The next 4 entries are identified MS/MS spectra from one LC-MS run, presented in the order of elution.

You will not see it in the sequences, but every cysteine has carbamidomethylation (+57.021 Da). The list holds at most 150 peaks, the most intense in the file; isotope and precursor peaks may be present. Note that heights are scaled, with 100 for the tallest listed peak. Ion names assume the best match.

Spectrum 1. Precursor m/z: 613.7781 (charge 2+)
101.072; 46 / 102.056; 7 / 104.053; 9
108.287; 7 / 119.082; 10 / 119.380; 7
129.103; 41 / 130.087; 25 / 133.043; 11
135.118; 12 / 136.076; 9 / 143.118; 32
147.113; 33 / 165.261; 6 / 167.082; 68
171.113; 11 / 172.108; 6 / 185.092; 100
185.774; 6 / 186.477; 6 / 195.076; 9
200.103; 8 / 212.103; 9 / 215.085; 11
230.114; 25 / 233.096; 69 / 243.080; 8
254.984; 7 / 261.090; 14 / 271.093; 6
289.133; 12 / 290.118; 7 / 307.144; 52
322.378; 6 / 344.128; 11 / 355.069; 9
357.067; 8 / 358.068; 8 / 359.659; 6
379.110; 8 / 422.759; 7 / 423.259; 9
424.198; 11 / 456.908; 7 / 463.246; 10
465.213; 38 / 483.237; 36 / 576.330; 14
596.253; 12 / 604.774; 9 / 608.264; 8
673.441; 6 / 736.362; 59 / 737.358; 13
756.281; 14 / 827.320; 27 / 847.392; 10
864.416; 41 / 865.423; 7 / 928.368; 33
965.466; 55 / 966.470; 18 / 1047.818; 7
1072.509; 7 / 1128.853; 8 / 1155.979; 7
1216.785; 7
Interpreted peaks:
immonium Q	101.07
a1	102.06
immonium M	104.05
y1-H2O	129.10
y1-NH3	130.09
immonium C(cam)	133.04
y1	147.11
internal-TQ-H2O	212.10
internal-TQ	230.11
a2	233.10
b2-H2O	243.08
b2	261.09
y2-H2O	289.13
y2-NH3	290.12
y2	307.14
b3-H2O	344.13
y6-NH3++	424.20
y3	463.25
y7++	483.24
y4	576.33
y5	736.36
y5 isotope	737.36
y6-NH3	847.39
y6	864.42
y6 isotope	865.42
y7	965.47
y7 isotope	966.47
First choice: EMTQCLRCK as its M+1 isotope
Confidence: high, 99%
Runners-up: none in contention

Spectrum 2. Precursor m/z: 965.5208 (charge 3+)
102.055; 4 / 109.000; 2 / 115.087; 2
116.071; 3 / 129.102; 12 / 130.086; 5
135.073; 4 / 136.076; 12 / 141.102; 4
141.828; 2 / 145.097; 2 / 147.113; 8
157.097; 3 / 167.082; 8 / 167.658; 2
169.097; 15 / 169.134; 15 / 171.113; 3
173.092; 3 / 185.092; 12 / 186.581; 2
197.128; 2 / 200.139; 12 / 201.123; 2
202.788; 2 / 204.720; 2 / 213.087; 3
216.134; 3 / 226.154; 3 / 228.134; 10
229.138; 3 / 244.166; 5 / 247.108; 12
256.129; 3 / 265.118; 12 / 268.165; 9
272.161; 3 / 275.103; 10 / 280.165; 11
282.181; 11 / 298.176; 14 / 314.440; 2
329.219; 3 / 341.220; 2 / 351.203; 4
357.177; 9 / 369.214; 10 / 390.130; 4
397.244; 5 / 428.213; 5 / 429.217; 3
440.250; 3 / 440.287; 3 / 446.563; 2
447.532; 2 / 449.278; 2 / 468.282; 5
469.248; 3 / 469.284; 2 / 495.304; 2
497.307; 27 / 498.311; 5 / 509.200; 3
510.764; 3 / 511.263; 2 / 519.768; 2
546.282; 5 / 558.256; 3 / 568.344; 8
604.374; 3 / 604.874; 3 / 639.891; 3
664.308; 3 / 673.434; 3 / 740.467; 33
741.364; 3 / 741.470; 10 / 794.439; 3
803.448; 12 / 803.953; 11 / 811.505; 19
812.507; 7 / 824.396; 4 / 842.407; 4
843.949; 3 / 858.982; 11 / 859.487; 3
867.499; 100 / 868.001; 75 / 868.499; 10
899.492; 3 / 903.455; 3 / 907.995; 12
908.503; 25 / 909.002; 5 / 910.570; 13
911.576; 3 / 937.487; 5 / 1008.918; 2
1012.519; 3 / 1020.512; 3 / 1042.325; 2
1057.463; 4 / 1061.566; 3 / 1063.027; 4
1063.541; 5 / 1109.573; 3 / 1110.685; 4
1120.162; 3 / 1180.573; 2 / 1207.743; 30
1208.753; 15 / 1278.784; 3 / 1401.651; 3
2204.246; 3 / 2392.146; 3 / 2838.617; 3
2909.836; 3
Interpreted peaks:
a1	102.06
y1-H2O	129.10
y1-NH3	130.09
immonium Y	136.08
y1	147.11
y2-H2O	226.15
y2	244.17
internal-APS	256.13
a2	265.12
internal-PVA	268.17
internal-TAV	272.16
b2-H2O	275.10
internal-PSL-H2O	280.17
internal-PAL	282.18
internal-PSL	298.18
internal-LSK	329.22
internal-APSL	369.21
b3-H2O	390.13
internal-PSLV	397.24
internal-PSLVA	468.28
internal-PSLVA isotope	469.28
internal-PVAAR	495.30
internal-PALSK	497.31
internal-PALSK isotope	498.31
y12++	604.37
y12++ isotope	604.87
y13++	639.89
y7	740.47
y7 isotope	741.47
y8	811.51
y8 isotope	812.51
y9	910.57
y9 isotope	911.58
y11	1110.69
y12	1207.74
y12 isotope	1208.75
y13	1278.78
First choice: EYDPVAARQGQETAVAPSLVAPALSKPK as its M+1 isotope
Confidence: fairly high, 90%
Runners-up: none in contention

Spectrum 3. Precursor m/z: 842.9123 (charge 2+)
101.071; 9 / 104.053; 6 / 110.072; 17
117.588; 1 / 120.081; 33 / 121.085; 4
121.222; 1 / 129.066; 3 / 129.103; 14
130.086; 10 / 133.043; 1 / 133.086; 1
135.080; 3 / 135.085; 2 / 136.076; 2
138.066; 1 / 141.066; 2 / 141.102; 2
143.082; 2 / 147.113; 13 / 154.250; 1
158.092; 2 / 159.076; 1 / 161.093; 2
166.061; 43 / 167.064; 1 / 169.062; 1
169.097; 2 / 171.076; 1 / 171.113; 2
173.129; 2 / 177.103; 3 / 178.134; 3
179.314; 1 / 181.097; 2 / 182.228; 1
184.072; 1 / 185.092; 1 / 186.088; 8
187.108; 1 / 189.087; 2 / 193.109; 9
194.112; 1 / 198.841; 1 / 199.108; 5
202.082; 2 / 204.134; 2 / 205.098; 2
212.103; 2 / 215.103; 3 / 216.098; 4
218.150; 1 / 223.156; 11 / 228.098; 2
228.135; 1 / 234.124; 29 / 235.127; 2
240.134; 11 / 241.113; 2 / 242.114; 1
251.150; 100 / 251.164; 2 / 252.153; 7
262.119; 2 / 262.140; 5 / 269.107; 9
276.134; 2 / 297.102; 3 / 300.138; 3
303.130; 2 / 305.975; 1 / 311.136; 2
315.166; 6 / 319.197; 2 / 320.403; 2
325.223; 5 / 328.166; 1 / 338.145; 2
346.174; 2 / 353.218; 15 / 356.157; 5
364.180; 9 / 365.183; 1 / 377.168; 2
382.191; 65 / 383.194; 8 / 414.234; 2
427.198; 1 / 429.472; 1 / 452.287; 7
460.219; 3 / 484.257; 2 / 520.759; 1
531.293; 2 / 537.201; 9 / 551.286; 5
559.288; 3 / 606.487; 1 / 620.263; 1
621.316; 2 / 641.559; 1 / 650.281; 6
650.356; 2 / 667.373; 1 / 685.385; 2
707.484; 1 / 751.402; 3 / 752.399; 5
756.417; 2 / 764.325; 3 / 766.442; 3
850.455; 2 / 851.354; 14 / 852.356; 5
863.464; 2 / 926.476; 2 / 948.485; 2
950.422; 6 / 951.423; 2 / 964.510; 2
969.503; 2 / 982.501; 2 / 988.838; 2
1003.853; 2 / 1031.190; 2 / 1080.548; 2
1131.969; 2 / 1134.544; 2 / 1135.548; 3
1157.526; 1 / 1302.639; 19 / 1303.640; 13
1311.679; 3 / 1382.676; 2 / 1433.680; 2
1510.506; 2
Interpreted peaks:
immonium M	104.05
immonium H	110.07
y1-H2O	129.10
y1-NH3	130.09
immonium C(cam)	133.04
internal-PA-CO	141.10
internal-AA	143.08
y1	147.11
internal-PA	169.10
internal-SN-H2O	184.07
internal-VS	187.11
internal-SN	202.08
a2	223.16
internal-NL	228.14
internal-PAA	240.13
internal-HM-CO	241.11
b2	251.15
b2 isotope	252.15
y2	262.14
internal-HM	269.11
internal-MPA	300.14
internal-SNL	315.17
internal-PAAL	353.22
b3-H2O	364.18
b3-H2O isotope	365.18
y3	377.17
b3	382.19
b3 isotope	383.19
internal-LVSN	414.23
internal-PAALV	452.29
y4	537.20
b6	621.32
y5	650.28
y6	764.33
y7	851.35
y7 isotope	852.36
y8	950.42
y8 isotope	951.42
y10	1134.54
y10 isotope	1135.55
y12	1302.64
y12 isotope	1303.64
y13	1433.68
First choice: IHMPAALVSNLCDDK as its M+1 isotope
Confidence: high, 99%
Runners-up: none in contention

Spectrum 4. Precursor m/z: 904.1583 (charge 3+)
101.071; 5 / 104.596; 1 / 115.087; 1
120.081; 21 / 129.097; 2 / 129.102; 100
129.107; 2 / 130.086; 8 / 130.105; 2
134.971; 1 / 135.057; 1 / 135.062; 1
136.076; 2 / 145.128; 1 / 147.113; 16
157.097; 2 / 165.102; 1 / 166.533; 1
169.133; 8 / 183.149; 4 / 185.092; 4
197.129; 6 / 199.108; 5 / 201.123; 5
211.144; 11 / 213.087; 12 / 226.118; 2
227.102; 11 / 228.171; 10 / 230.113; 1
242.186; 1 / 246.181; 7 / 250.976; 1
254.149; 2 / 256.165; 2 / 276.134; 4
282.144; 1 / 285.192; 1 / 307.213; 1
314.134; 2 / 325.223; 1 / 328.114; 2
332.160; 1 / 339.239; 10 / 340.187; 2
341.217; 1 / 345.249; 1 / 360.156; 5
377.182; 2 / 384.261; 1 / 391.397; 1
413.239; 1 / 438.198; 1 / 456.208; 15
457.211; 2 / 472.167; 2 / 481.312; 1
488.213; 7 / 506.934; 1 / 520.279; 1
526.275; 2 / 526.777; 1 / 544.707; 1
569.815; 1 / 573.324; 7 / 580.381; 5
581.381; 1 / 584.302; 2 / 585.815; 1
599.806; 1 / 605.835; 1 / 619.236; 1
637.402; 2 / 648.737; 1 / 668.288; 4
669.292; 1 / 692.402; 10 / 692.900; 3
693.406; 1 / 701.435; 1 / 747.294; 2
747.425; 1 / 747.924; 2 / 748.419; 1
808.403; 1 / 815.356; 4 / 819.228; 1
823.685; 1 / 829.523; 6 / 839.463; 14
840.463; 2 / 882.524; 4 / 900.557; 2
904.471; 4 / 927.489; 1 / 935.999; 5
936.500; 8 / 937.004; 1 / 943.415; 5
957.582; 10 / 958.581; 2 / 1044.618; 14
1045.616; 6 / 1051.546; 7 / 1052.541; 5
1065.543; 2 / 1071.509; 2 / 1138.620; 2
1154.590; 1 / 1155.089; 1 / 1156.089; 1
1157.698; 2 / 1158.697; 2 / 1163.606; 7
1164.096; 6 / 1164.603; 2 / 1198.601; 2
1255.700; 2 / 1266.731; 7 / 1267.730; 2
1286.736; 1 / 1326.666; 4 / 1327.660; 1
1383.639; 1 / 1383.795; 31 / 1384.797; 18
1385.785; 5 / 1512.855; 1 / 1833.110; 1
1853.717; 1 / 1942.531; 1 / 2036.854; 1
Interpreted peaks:
immonium Q	101.07
immonium F	120.08
a2	129.10
y1-NH3	130.09
a2 isotope	130.11
y1	147.11
b2	157.10
internal-PV-CO	169.13
internal-DP-CO	185.09
internal-PV	197.13
internal-PE-CO	199.11
internal-LS	201.12
internal-DP	213.09
internal-QP	226.12
internal-PE	227.10
a3	228.17
y2	246.18
internal-PVG	254.15
b3	256.17
internal-FQ	276.13
internal-GVK	285.19
internal-VKP	325.22
internal-DPD	328.11
internal-PEL	340.19
y3	345.25
internal-PDF	360.16
b4	384.26
internal-PVGSD	456.21
internal-PVGSD isotope	457.21
b5	481.31
internal-PDFQ	488.21
b11++	526.28
b11++ isotope	526.78
b6	580.38
b6 isotope	581.38
b12++	599.81
b7	637.40
y14++	692.40
y14++ isotope	692.90
y14++ 2nd isotope	693.41
y15-H2O++	747.43
y15-NH3++	747.92
y8	829.52
b9	839.46
b9 isotope	840.46
y9	900.56
y18-NH3++	927.49
y18++	936.00
b10	936.50
y10	957.58
y10 isotope	958.58
y11	1044.62
y11 isotope	1045.62
b11	1051.55
b11 isotope	1052.54
y21++	1065.54
y23-H2O++	1154.59
y23-H2O++ isotope	1155.09
y12	1157.70
y12 isotope	1158.70
y23++	1163.61
b12	1198.60
y13	1286.74
b13	1326.67
b13 isotope	1327.66
y14	1383.80
y14 isotope	1384.80
First choice: VGVKPVGSDPDFQPELSGAGSRLAVVK as its M+1 isotope
Confidence: high, 99%
Runners-up: none in contention

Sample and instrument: Species of origin: Mus musculus. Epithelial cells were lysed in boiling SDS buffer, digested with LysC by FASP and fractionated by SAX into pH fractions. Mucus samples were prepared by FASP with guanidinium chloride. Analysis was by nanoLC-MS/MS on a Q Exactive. Sample conditions: fraction: SAX fraction pH 11. MS2 fragmentation method: HCD.